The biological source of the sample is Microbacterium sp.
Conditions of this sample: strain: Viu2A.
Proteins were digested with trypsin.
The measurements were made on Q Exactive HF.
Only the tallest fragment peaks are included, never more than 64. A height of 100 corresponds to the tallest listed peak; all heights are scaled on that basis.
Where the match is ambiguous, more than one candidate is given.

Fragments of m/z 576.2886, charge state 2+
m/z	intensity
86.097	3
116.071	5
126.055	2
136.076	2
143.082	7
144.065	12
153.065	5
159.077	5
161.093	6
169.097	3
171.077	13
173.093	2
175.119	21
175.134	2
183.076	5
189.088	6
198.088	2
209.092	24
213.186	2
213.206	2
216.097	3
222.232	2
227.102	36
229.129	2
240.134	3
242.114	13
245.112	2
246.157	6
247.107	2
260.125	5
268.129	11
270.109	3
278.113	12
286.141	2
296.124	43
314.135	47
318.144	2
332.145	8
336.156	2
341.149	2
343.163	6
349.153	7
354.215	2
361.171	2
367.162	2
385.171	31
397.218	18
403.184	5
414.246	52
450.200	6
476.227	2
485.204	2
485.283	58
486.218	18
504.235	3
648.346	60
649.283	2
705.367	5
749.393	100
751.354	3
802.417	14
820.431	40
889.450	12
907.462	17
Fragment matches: 116.071 (a1), 136.076 (imm Y), 143.082 (internal AA), 144.065 (b1), 159.077 (internal SA), 161.093 (internal TS-CO), 169.097 (internal AP), 171.077 (internal TS-H2O), 173.093 (internal AT), 175.119 (y1), 189.088 (internal TS), 227.102 (b2-H2O), 229.129 (y2-NH3), 240.134 (internal APA), 242.114 (internal TSA-H2O), 245.112 (b2), 246.157 (y2), 260.125 (internal TSA), 314.135 (b3-H2O), 318.144 (internal ATY-H2O), 332.145 (b3), 336.156 (internal ATY), 361.171 (internal TSAT), 385.171 (b4-H2O), 397.218 (y4-NH3), 403.184 (b4), 414.246 (y4), 485.283 (y5), 486.218 (b5-H2O), 504.235 (b5), 648.346 (y6), 649.283 (b6-H2O), 749.393 (y7), 802.417 (y8-H2O), 820.431 (y8), 889.450 (y9-H2O), 907.462 (y9)
Candidate: (ac)-TTSATYAPAAR, probability 99%
Calculated monoisotopic mass: 1150.5619 Da
Mass error: +0.7 ppm
Explained intensity: 80%
Protein: cytochrome-c oxidase (ctaE, A0A4Y4B7J0)
Residues: 2-12
Measured neutral mass: 1150.563 Da